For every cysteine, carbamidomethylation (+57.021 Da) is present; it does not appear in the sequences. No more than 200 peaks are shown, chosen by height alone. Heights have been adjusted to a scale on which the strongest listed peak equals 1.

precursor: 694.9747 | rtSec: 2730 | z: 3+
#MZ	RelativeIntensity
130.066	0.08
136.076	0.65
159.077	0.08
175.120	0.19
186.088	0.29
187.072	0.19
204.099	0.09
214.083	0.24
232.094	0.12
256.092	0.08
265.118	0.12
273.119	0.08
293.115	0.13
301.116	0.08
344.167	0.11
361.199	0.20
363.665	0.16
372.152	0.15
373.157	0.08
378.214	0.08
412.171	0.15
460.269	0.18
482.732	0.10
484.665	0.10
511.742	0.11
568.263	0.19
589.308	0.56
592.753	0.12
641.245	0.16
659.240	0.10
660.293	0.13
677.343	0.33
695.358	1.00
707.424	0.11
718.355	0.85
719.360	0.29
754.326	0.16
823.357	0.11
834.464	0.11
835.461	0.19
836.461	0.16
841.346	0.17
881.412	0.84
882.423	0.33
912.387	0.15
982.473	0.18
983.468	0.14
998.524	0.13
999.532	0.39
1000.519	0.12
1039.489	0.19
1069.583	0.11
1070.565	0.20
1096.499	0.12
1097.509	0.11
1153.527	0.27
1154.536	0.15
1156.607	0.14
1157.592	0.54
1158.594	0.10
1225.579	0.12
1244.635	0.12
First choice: EGSM(ox)HTLSAGGGTYEEVWR (99%)
Formula: C88H131N25O32S
Monoisotopic mass: 2081.9113 Da
Intensity explained: 58%
Cleavages seen: 12 of 18
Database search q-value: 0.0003
Protein: DNA, SC009 (AO090009000570, Q2UTV9)
Residues: 52-70
Organism: Aspergillus oryzae
Precursor neutral mass: 2081.902 Da
Residues whose order the peaks leave open: E1-G2, S3-T6, L7-A9
Fragment ions: y5 (718.355), y6 (881.412), imm(Y) (136.076), y4 (589.308), y6+i (882.423), y5+i (719.360), internal AGG (186.088), y10 (1153.527), y2 (361.199), y1 (175.120), y10-H2O²⁺ (568.263), y8 (1039.489), b2 (187.072), y3 (460.269), y7 (982.473), b8-H2O (841.346), b7-H2O (754.326), b6-H2O (641.245), b9-H2O (912.387), y10+i (1154.536), y7+i (983.468), internal YE (293.115), internal TY (265.118), y9 (1096.499), b13-H2O²⁺ (592.753), y8-NH3²⁺ (511.742), y2-NH3 (344.167), y9+i (1097.509), b6 (659.240), y7-H2O²⁺ (482.732), a2 (159.077), internal SAGG (273.119), b3-H2O (256.092)

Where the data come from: Species in the dataset: Lathyrus oleraceus and Aspergillus oryzae RIB40. Proteins were proteolysed with trypsin. The data come from Orbitrap Exploris 480.